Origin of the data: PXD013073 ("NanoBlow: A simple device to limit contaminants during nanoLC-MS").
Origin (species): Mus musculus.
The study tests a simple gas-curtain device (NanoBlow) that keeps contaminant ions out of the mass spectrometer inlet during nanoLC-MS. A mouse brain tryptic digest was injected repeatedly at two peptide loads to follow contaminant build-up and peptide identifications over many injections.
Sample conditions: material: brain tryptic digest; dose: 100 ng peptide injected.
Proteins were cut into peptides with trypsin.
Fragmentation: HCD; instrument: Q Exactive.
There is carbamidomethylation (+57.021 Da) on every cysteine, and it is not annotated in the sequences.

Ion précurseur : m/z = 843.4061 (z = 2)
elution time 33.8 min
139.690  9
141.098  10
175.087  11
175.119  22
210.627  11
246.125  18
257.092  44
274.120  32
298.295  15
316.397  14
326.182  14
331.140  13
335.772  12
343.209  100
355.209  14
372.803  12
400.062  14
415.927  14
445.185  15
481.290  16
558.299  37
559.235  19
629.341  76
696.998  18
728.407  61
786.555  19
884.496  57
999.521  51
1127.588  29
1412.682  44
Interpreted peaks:
y1+: 175.119
y3+: 343.209
y5+: 558.299
y6+: 629.341
y7+: 728.407
y9+: 884.496
y10+: 999.521
y11+: 1127.588
y14+: 1412.682
b2+: 274.120
b3+: 331.140
b4+: 445.185
b5+: 559.235
y3-NH3+: 326.182
a2+: 246.125
Ranking:
#1 AW[+15.9949]GNNQDGVVASQPAR [favoured]
Neutral mass: 1684.798 Da